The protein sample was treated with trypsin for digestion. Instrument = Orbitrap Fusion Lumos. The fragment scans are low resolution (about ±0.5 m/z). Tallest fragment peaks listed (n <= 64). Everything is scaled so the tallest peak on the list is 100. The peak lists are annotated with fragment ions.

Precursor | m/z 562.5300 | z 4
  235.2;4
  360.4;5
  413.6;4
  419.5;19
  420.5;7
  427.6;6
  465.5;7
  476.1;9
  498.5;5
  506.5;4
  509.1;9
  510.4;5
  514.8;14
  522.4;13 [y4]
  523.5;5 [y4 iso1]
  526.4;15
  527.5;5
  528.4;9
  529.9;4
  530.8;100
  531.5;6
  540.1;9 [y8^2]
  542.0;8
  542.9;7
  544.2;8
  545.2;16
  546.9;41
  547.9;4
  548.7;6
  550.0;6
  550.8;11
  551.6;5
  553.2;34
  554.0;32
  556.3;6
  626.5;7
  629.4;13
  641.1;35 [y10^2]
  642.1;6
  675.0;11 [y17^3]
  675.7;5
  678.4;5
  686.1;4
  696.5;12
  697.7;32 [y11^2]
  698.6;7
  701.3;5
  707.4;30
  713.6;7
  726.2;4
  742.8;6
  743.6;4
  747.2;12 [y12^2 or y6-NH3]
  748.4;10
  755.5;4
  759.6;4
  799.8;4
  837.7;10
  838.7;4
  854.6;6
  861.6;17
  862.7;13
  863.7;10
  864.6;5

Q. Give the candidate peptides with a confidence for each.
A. GAPHSASM(ox)VLSDKWNKPYSR
P(correct): 99%
Close rivals: -